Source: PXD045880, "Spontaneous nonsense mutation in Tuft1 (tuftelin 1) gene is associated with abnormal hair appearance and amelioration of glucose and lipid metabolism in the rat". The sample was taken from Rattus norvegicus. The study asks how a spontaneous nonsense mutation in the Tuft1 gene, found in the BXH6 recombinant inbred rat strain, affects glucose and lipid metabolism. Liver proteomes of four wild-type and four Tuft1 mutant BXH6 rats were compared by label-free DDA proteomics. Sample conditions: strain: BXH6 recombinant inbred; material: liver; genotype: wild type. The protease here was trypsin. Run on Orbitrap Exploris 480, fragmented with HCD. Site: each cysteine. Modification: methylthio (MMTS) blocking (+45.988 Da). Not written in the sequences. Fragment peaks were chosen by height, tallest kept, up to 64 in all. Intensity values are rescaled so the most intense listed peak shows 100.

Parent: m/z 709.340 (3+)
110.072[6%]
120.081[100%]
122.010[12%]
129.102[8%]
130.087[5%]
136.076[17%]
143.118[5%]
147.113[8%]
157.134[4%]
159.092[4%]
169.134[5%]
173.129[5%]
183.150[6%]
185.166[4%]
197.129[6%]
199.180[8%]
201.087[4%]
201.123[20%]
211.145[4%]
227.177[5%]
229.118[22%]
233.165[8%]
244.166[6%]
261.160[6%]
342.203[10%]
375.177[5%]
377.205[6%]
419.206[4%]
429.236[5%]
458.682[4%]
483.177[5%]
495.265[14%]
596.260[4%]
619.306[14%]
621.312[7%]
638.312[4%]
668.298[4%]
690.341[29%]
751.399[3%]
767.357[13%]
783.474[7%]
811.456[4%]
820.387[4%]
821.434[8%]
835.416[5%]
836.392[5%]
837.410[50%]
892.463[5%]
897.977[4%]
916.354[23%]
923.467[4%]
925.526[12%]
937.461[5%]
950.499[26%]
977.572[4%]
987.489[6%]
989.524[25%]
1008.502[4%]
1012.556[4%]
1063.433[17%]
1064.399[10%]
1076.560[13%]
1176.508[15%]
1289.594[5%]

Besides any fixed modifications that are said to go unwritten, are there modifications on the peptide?
No.

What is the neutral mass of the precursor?
Computed: 2124.998 Da. Method: (m/z − 1.00728) × 3.

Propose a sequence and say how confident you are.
{"VPEDPTQCFLLFANQTEK": "very strong"}

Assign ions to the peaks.
120.081 -> Imm-F | 129.102 -> y1-H2O | 130.087 -> y1-NH3 | 147.113 -> y1 | 169.134 -> a2 | 197.129 -> b2 | 199.180 -> int LL-CO | 227.177 -> int LL | 233.165 -> int FL-CO | 261.160 -> int FL | 377.205 -> y3 | 419.206 -> y7^2+ | 619.306 -> y5 | 690.341 -> y6 | 767.357 -> b7 | 820.387 -> y7-NH3 | 837.410 -> y7 | 916.354 -> b8 | 950.499 -> y8 | 1063.433 -> b9 | 1176.508 -> b10 | 1289.594 -> b11

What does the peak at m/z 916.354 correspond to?
m/z 916.354 is labelled b8, which refers to the first 8 residues (VPEDPTQC), charge 1+.

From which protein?
NADH-cytochrome b5 reductase 1 (Cyb5r1, Q5EB81), residues 201 to 218.

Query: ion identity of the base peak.
m/z 120.081 represents Imm-F, namely the immonium ion of phenylalanine.